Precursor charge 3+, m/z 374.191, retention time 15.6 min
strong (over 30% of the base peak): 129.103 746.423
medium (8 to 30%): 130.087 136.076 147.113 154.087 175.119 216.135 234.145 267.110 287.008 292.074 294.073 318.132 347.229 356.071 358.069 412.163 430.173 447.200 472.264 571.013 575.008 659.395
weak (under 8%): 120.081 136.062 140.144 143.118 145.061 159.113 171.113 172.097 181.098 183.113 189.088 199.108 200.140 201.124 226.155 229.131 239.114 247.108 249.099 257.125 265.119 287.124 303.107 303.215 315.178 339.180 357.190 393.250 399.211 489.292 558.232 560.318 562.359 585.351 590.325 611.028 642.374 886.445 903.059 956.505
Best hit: DTLNGSTEKR (0.85)
Formula: C44H77N15O19
Calculated monoisotopic mass: 1119.5520 Da
Source protein: KH domain-containing RNA-binding protein QKI (QKI, Q96PU8)
Observed mass: 1119.551 Da
Peak identities: 175.119 y1 +R | 303.215 y2 +K | 339.180 y6 2+ | 189.088 a2
Probable second peptide in the scan: HEYQSKLSK/3 at m/z 373.86, with 147.113 y1 | 234.145 y2 | 267.110 b2 | 347.229 y3 | 430.173 b3 | 558.232 b4 | 562.359 y5 | 886.445 b7

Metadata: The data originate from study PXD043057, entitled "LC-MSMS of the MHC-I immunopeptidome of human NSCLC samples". The analysed material came from Homo sapiens. No enzymatic digestion preceded the measurement of these peptides. The mass spectrometer was orbitrap.